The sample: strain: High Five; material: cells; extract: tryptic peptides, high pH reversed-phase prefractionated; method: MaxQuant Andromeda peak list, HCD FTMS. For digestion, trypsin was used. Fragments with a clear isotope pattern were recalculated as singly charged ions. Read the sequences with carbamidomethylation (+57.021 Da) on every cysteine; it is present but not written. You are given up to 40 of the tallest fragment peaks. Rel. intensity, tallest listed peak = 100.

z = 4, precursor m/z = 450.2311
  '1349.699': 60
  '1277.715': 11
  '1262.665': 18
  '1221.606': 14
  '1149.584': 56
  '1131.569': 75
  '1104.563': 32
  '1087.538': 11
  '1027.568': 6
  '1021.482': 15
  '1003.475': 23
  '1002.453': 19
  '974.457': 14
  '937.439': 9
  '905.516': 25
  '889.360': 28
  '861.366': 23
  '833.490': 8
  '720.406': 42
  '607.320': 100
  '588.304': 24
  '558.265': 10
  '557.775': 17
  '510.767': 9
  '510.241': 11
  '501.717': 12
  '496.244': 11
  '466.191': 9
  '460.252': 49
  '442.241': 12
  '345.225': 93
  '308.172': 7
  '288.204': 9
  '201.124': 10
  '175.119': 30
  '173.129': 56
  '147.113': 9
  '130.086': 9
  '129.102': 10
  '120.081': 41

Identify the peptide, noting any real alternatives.
NENYHLGHLIFDGLR
Est. probability: 0.99
Other possibilities: nothing close

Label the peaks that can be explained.
y5 (607.320) | y3 (345.225) | y4 (460.252) | y6 (720.406) | immonium F (120.081) | y1 (175.119) | y4-H2O (442.241) | y11 (1277.715) | y2 (288.204) | y7 (833.490) | int. HLG (308.172) | y9 (1027.568)

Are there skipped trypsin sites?
Zero missed sites.

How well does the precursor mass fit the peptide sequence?
The m/z calculates to 450.2312, so the error is -0.3 ppm.

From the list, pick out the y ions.
y1, y2, y3, y4, y5, y6, y7, y9 and y11.